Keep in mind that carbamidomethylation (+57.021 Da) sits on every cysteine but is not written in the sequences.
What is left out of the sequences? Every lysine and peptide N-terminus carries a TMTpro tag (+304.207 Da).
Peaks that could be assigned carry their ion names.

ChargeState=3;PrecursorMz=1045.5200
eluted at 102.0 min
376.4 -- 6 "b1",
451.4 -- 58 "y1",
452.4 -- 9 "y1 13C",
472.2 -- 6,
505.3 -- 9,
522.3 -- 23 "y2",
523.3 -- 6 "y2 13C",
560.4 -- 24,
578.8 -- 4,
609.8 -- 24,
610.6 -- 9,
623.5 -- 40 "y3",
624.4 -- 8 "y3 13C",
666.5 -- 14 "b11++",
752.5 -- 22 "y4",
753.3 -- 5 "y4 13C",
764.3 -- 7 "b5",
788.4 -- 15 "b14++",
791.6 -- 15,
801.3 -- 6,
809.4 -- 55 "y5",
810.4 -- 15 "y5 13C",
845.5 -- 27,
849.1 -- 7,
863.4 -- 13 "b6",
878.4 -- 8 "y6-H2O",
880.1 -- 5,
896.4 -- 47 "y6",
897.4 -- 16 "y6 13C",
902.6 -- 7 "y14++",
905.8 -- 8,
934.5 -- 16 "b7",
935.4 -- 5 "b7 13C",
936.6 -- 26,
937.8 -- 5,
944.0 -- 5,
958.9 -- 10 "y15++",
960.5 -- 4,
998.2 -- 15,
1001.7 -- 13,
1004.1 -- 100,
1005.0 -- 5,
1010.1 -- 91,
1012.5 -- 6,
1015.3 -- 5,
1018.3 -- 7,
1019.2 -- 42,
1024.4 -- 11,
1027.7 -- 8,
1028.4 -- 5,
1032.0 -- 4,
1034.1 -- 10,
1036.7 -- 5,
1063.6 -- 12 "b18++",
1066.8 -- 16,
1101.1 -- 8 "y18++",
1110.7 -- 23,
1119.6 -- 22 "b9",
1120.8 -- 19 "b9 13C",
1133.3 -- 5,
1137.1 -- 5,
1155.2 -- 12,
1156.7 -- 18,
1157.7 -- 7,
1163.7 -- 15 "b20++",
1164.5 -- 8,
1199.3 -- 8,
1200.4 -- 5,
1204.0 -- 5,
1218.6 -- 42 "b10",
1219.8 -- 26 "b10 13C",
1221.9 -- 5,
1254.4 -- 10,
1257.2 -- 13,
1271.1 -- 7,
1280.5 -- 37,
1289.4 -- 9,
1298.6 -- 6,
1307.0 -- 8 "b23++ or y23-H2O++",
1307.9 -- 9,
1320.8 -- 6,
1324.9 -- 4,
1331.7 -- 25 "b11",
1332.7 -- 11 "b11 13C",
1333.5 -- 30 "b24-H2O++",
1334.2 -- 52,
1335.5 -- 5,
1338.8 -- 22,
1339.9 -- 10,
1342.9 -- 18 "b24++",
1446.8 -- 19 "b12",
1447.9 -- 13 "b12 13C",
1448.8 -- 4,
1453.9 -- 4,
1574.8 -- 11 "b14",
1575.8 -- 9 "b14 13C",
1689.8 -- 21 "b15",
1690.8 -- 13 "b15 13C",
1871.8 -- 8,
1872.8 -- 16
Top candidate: AEGSDVANAVLDGADCIM[Dioxidation]LSGETAK (80%)
Measured neutral mass: 3133.538 Da

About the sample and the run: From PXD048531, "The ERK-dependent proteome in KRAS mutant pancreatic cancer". Sample: Homo sapiens. Sample conditions: material: cultured cells; health: pancreatic ductal adenocarcinoma (KRAS mutant); extract: total peptides (global proteome); multiplexed conditions: SCH772984 1 uM vs vehicle (DMSO), 1 h and 24 h; fraction: 16. Peptides were produced with trypsin as the protease. Fragmentation by CID; spectra measured on Orbitrap Fusion Lumos. Low-resolution MS/MS; allow 0.5 m/z on fragment masses.